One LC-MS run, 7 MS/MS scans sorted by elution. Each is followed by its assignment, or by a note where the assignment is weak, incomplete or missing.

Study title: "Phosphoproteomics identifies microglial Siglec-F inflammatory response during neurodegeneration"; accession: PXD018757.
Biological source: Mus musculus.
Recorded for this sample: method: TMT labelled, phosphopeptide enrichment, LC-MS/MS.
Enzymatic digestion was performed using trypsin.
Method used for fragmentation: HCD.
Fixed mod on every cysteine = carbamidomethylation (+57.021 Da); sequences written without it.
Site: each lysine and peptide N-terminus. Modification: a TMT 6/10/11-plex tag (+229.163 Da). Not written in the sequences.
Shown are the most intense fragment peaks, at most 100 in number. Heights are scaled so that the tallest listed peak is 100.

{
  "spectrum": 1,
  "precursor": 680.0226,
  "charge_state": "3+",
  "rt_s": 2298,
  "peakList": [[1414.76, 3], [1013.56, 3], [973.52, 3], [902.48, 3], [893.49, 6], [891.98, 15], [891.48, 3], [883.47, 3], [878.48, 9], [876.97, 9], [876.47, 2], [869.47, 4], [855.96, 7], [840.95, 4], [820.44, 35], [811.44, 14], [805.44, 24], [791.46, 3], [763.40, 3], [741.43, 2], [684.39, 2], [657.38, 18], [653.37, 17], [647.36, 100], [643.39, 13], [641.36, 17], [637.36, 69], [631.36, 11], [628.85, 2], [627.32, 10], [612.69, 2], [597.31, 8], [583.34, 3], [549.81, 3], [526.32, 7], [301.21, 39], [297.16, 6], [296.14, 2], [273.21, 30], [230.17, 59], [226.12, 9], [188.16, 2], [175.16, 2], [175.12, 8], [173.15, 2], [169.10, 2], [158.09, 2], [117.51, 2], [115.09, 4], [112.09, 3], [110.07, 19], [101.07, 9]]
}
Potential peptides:
- APQGTQGSKPAQSS(+79.97)R, probability 55%
- APQGTQGSKPAQS(+79.97)SR, probability 40%
Positional isomers that this scan does not fully resolve.
Source protein: Uncharacterized protein C1orf198 homolog (Q8C3W1)
Labelled peaks for the leading candidate:
101.07: immonium Q
112.09: immonium R-NH3
158.09: y1-NH3
169.10: int(PA)
175.12: y1
226.12: int(PQ)
230.17: intact tag
273.21: a1
297.16: int(PAQ)
301.21: b1
526.32: b3
583.34: b4
627.32: y6-H3PO4
628.85: y10-H3PO4++
647.36: p-H3PO4+++
657.38: b9++
684.39: b5
741.43: b11++
820.44: y14-H3PO4++
869.47: b7
1414.76: y12-H3PO4

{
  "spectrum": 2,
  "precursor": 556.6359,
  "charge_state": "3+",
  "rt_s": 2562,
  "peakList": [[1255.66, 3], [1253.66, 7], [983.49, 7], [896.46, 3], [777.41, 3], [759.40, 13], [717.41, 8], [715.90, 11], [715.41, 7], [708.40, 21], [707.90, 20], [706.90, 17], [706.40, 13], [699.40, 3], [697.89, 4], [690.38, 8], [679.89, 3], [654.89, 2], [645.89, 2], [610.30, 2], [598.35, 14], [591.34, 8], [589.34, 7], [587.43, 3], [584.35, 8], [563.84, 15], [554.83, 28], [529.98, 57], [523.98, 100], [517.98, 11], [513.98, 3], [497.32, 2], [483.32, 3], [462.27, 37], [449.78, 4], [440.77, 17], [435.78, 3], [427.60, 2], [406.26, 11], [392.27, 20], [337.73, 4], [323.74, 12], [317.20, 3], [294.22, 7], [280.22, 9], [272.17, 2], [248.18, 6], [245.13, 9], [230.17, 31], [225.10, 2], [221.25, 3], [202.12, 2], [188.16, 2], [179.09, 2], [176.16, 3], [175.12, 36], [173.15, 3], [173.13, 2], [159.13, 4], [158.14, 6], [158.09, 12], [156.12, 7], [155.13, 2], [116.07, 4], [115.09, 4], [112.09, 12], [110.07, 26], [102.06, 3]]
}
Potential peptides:
- KSHS(+79.97)LDSLSR, probability 99%
Formula: C62[13C]8H121N18[15N]2O24P | Calculated mass: 1666.8809 Da | Source protein: Coiled-coil domain-containing protein 177 (Ccdc177, Q3UHB8)
Labelled peaks:
110.07: immonium H
112.09: immonium R-NH3
158.09: y1-NH3
175.12: y1
225.10: int(SH)
230.17: intact tag
245.13: y2-NH3
294.22: b1++
337.73: b2++
406.26: b3++
440.77: b4-H3PO4++
462.27: y4
497.32: b5-H3PO4++
523.98: p-H3PO4+++
554.83: b6-H3PO4++
587.43: b1
598.35: b7-H3PO4++
654.89: b8-H3PO4++
690.38: y6
759.40: y7-H3PO4
896.46: y8-H3PO4
983.49: y9-H3PO4

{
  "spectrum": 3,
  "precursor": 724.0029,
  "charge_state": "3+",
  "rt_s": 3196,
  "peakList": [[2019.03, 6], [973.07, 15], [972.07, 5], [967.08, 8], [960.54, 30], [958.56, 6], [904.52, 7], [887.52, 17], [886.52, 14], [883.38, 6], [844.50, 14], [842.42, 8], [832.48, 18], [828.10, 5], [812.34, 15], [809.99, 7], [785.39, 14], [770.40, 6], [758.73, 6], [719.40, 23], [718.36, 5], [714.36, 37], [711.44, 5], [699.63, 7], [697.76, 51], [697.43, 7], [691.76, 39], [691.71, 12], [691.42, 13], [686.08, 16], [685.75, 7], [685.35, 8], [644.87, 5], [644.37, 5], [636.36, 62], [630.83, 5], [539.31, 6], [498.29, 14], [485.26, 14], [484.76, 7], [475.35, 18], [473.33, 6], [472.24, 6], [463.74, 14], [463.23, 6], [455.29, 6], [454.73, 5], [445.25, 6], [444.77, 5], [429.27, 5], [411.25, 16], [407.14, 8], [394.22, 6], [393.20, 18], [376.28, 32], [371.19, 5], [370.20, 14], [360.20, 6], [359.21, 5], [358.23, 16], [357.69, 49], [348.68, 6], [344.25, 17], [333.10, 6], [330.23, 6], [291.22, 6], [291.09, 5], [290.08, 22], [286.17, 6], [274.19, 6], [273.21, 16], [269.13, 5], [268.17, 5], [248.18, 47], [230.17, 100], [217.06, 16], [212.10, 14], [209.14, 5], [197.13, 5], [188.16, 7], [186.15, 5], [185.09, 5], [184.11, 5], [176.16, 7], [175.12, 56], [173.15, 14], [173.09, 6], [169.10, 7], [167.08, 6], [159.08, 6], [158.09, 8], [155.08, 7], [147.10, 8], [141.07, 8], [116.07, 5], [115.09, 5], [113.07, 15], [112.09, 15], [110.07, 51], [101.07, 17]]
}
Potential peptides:
- QAS(+79.97)TDAGTAGALT(+79.97)PQHVR, probability 85%
- QAST(+79.97)DAGTAGALT(+79.97)PQHVR, probability 10%
Positional isomers that this scan does not fully resolve.
Formula: C81[13C]4H143N26[15N]O35P2 | Calculated mass: 2168.9820 Da | Source protein: Transcriptional coactivator YAP1 (Yap1, P46938)
Labelled peaks for the leading candidate:
101.07: immonium Q
110.07: immonium H
112.09: immonium R-NH3
158.09: y1-NH3
175.12: y1
230.17: intact tag
274.19: y2
330.23: a1
358.23: b1
360.20: y6-H3PO4++
394.22: y3-NH3
411.25: y3
429.27: b2
498.29: b3-H3PO4
539.31: y4
636.36: y5
714.36: b5-H3PO4
719.40: y6-H3PO4
785.39: b6-H3PO4
812.34: b5
832.48: y7-H3PO4
842.42: b7-H3PO4
883.38: b6
960.54: y9-H3PO4

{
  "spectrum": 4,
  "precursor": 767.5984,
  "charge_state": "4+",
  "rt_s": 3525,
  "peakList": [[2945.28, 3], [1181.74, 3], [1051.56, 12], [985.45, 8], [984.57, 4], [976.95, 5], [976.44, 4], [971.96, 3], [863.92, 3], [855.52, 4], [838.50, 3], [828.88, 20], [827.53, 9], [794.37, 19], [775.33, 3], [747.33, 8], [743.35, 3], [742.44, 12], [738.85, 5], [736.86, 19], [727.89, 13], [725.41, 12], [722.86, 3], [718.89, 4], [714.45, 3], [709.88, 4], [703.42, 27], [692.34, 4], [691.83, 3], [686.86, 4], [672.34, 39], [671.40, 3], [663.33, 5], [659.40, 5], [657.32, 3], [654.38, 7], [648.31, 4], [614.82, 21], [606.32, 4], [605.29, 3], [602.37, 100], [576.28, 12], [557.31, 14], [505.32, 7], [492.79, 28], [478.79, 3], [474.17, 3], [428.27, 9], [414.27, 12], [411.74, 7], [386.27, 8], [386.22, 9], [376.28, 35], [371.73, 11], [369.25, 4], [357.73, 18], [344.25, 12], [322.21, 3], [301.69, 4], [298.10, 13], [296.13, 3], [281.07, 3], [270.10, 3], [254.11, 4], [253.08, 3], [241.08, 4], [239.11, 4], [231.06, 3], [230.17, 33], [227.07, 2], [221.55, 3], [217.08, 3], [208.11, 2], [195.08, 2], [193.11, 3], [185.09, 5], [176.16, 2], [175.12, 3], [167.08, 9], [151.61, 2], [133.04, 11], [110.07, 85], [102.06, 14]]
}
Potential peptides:
- RPSTAIEEDDEDS(+79.97)PSECHTPEK, probability 98%
Formula: C117[13C]8H198N31[15N]2O52PS | Calculated mass: 3066.3531 Da | Source protein: Apoptosis-resistant E3 ubiquitin protein ligase 1 (Arel1, Q8CHG5)
Labelled peaks:
102.06: immonium E
110.07: immonium H
133.04: immonium C(cam)
167.08: int(PS-H2O)
185.09: int(PS)
217.08: int(SE)
230.17: intact tag
231.06: int(DD)
239.11: int(HT)
270.10: int(CH-CO)
298.10: int(CH)
301.69: y3++
371.73: b5++
376.28: y1
386.27: b1
411.74: y5-H2O++
428.27: b6++
474.17: int(PSEC)
492.79: b7++
505.32: y2
557.31: b8++
602.37: y3
614.82: b9++
648.31: y9-H2O++
654.38: b4-NH3
657.32: y9++
663.33: b10-H2O++
671.40: b4
672.34: b10++
691.83: y10-H3PO4++
692.34: y10-H3PO4++ isotope
703.42: y4
714.45: a5
725.41: b5-NH3
736.86: b11++
742.44: b5
794.37: b12++
827.53: a6
828.88: b13-H3PO4++
838.50: b6-NH3
855.52: b6
984.57: b7
985.45: b16-H3PO4++

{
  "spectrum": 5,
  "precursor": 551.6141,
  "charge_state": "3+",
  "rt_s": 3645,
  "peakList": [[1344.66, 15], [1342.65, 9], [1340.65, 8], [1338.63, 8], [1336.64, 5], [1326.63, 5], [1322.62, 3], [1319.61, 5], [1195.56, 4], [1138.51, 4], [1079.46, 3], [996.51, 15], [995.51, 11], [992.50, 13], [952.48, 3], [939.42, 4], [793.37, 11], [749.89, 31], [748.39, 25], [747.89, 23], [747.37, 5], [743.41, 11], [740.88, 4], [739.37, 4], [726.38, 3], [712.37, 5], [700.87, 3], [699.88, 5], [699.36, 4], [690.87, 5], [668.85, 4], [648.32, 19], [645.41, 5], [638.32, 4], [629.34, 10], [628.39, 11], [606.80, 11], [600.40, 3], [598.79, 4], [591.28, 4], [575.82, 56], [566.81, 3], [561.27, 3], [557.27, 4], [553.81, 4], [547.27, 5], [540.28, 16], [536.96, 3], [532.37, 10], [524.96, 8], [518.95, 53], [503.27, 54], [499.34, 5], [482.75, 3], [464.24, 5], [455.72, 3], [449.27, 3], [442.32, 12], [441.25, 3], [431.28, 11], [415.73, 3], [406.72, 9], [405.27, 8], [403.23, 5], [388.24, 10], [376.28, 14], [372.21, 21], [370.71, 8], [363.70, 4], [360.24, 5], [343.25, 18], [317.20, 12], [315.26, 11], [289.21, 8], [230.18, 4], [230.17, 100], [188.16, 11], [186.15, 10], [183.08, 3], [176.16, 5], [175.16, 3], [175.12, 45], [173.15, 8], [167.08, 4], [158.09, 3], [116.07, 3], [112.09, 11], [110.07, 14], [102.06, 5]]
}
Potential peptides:
- IVGEDS(+79.97)PSRLDR, probability 98%
Formula: C63[13C]4H115N19[15N]O26P | Calculated mass: 1651.8134 Da | Source protein: Nuclear receptor corepressor 2 (Ncor2, Q9WU42)
Labelled peaks:
102.06: immonium E
112.09: immonium R-NH3
158.09: y1-NH3
175.12: y1
230.17: intact tag
315.26: a1
343.25: b1
363.70: y6-NH3++
372.21: y6++
403.23: y3
406.72: y7-H3PO4++
442.32: b2
464.24: y8-H3PO4++
499.34: b3
518.95: p-H3PO4+++
557.27: y10-H3PO4++
600.40: a4
606.80: y11-H3PO4++
628.39: b4
629.34: y5-NH3
690.87: b11-H3PO4++
726.38: y6-NH3
743.41: b5

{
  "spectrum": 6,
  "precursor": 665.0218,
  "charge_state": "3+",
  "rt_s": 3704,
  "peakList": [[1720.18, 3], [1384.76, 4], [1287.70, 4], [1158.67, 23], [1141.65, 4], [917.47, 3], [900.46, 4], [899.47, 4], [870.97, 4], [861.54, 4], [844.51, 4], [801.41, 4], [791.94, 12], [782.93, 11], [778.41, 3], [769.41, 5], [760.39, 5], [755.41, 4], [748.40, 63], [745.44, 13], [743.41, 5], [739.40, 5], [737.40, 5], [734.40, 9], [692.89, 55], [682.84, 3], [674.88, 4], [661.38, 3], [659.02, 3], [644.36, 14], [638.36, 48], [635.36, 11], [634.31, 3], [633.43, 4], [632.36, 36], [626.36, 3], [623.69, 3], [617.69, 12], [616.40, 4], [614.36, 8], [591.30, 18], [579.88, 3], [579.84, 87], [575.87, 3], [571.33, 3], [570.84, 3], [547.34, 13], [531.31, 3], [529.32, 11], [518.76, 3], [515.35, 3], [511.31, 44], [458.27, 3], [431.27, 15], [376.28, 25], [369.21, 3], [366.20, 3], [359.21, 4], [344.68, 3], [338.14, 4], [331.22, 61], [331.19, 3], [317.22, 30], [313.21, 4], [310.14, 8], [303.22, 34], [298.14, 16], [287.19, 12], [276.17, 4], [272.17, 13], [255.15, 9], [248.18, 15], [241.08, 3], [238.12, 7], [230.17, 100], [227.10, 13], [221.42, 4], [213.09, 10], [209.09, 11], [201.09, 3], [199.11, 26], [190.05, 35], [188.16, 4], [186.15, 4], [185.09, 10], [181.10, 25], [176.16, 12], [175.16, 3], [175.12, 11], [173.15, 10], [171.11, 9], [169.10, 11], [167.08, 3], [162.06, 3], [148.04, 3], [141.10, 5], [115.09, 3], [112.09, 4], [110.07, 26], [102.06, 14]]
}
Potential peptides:
- TPT(+79.97)PEPAEVETRK, probability 99%
Formula: C78[13C]8H144N19[15N]2O30P | Calculated mass: 1992.0335 Da | Source protein: Nuclear receptor-binding protein (Nrbp1, Q99J45)
Labelled peaks:
102.06: immonium E
112.09: immonium R-NH3
141.10: int(PA-CO)
169.10: int(PA)
199.11: int(PE-CO)
201.09: int(AE)
209.09: int(PE-H2O)
227.10: int(PE)
230.17: intact tag
298.14: int(EPA)
303.22: a1
317.22: y3++
331.22: b1
376.28: y1
431.27: y5++
511.31: b3-H3PO4
515.35: y2-NH3
531.31: y7++
570.84: y8-H2O++
571.33: y8-NH3++
579.84: y8++
616.40: y3-NH3
632.36: p-H3PO4+++
633.43: y3
635.36: y9-H2O++
644.36: y9++
659.02: p-H2O+++
692.89: y10++
734.40: y11-H3PO4++
737.40: b5-H3PO4
745.44: y4-NH3
782.93: y12-H3PO4++
844.51: y5-NH3
861.54: y5
1141.65: y8-NH3
1158.67: y8
1287.70: y9
1384.76: y10

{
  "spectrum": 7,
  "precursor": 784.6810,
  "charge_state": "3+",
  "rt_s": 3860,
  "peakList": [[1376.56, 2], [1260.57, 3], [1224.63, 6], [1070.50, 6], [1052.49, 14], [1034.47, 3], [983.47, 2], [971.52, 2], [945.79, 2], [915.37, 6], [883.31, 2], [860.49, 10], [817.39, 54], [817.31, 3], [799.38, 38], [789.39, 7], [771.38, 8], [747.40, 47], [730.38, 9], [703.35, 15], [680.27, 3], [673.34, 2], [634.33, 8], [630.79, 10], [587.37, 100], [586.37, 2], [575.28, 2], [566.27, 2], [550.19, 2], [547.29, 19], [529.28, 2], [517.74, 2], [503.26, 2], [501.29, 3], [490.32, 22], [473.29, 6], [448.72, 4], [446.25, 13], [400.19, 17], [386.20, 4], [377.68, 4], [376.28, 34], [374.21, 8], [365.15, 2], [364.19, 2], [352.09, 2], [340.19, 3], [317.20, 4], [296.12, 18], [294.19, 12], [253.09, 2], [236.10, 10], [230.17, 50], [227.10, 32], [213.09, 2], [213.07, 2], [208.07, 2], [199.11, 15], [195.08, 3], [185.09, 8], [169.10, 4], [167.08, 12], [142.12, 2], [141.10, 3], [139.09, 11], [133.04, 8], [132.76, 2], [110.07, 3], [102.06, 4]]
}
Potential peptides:
- SETSS(+79.97)NPSS(+79.97)PEICPNK, probability 80%
- SETSS(+79.97)NPS(+79.97)SPEICPNK, probability 15%
Positional isomers that this scan does not fully resolve.
Source protein: Rap1 GTPase-activating protein 2 (Rap1gap2, Q5SVL6)
Labelled peaks for the leading candidate:
102.06: immonium E
133.04: immonium C(cam)
167.08: int(PS-H2O)
185.09: int(PS)
199.11: int(PE-CO)
227.10: int(PE)
230.17: intact tag
294.19: y3++
317.20: b1
340.19: int(PEI)
352.09: int(PSS(+79.97))
374.21: y4++
376.28: y1
446.25: b2
473.29: y2-NH3
490.32: y2
529.28: b3-H2O
547.29: b3
587.37: y3
634.33: b4
703.35: b5-H3PO4
730.38: y4-NH3
747.40: y4
817.39: b6-H3PO4
860.49: y5
915.37: b6
971.52: y6-H2O